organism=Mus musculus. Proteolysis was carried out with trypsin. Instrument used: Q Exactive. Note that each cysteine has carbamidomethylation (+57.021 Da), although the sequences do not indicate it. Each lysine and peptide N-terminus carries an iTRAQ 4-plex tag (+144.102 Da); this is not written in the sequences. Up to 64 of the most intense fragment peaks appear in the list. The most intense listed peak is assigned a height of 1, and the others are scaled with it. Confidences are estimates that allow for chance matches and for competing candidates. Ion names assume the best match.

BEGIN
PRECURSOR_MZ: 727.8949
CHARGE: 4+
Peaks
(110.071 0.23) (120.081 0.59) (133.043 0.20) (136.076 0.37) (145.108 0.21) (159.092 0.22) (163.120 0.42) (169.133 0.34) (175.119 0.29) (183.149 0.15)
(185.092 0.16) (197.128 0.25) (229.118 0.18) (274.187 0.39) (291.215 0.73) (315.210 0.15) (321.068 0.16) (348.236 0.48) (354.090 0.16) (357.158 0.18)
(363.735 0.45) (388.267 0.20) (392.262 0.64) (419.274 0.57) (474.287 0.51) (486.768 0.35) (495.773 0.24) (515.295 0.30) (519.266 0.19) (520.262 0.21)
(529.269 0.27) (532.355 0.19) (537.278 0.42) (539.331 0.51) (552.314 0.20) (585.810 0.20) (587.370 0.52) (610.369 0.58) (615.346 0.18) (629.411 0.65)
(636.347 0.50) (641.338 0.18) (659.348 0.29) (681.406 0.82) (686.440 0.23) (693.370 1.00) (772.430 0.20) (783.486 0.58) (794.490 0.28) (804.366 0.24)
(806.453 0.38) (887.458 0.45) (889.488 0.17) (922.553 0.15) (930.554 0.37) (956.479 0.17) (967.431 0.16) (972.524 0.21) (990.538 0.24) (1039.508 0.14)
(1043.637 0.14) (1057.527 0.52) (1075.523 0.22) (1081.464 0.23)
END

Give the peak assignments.
imm. F 120.081
imm. C(cam) 133.043
whole tag 145.108
y1-NH3 274.187
y1 291.215
y5++ 315.210
y2 348.236
CPV internal 357.158
y6++ 363.735
y3 419.274
b4-H2O 519.266
y4 532.355
b4 537.278
y5 629.411
b5 636.347
b6 693.370
y7 783.486
b7 806.453
b8-H2O 889.488
y8 930.554
b9-H2O 990.538
y9 1043.637

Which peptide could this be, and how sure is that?
FSSAVGLTTIVECCPVLFGPPLAGK
Probability: 0.99
Other contenders: none found

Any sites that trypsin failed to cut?
The peptide contains none.

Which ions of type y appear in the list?
y1, y2, y3, y4, y5, y6, y7, y8 and y9.

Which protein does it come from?
Monocarboxylate transporter 2 (Slc16a7, O70451), residues 370 to 394.

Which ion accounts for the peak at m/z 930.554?
The ion y8 accounts for m/z 930.554: the last 8 residues (FGPPLAGK), charge 1+.